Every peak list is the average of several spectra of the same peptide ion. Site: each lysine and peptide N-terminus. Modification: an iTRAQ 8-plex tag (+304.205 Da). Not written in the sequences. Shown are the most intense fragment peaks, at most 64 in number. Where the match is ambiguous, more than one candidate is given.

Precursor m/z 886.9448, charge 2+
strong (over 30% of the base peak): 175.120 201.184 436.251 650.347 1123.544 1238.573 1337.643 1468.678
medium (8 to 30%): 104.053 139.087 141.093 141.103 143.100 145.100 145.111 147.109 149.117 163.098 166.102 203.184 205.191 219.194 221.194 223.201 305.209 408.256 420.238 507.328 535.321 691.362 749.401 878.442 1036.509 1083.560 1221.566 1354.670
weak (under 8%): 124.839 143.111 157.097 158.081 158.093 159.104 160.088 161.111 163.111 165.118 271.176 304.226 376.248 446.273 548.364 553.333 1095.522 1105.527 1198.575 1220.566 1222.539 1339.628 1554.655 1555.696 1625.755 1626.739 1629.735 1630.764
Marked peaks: 104.05 is Imm-M | 158.09 is y1-NH3 | 175.12 is y1 | 271.18 is y2-NH3 | 305.21 is cleaved tag | 408.26 is a1 | 436.25 is b1 | 446.27 is y4 | 507.33 is a2 | 535.32 is b2 | 650.35 is b3 | 749.40 is y7 | 878.44 is y8 | 1036.51 is y10 | 1095.52 is b8 | 1105.53 is y11-H2O | 1123.54 is y11 | 1220.57 is y12-H2O | 1238.57 is y12 | 1337.64 is y13 | 1468.68 is b12-NH3
Likeliest peptide: MVN[Deamidated]SGTEATMSAIR
Assignment confidence: 0.99
Close rivals: none
Matched intensity: 57%; Protein match: Glutamate-1-semialdehyde 2,1-aminomutase (hemL, P23893); Protein positions: 111-124; Organism: Escherichia coli

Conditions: Derived from Escherichia coli. MS/MS fragmentation: HCD.